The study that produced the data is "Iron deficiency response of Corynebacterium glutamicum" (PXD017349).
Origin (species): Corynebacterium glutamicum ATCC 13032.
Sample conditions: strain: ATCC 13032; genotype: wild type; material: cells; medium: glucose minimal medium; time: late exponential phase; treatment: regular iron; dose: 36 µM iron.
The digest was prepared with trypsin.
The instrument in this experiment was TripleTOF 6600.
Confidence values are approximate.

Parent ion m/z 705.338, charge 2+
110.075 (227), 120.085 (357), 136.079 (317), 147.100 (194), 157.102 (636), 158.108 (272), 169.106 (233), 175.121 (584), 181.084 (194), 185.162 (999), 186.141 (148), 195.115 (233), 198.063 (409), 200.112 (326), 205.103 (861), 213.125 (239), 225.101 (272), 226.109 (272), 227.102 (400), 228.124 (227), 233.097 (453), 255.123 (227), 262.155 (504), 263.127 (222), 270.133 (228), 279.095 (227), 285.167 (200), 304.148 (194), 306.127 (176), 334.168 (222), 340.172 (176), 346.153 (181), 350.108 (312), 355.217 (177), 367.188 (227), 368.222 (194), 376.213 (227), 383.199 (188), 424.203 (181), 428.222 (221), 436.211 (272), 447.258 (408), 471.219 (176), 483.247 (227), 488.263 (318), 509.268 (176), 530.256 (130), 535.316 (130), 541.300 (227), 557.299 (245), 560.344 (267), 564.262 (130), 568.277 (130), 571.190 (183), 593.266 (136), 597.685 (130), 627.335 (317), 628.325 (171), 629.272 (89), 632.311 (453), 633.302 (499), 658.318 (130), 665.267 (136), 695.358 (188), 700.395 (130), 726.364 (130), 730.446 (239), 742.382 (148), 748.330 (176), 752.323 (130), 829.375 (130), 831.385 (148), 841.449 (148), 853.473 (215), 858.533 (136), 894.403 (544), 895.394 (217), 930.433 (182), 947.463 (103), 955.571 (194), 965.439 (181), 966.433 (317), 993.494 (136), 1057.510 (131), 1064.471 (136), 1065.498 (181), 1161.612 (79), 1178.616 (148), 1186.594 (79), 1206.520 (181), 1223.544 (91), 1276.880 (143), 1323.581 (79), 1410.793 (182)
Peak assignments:
| m/z | ion |
|---|---|
| 205.103 | a2 |
| 175.121 | y1 |
| 894.403 | y8 |
| 262.155 | y2 |
| 233.097 | b2 |
| 632.311 | y6 |
| 965.439 | y9 |
| 471.219 | y4-NH3 |
Top hit: TMLVAFDGSPESR (confidence 99%)
PTMs: none
Chemical formula: C60H96N16O21S
Matched intensity: 17%
Bonds covered: 6 of 12
Species: Corynebacterium glutamicum
Stretches of unproven order: T1-M2, L3-V4, F6-D7, G8-E11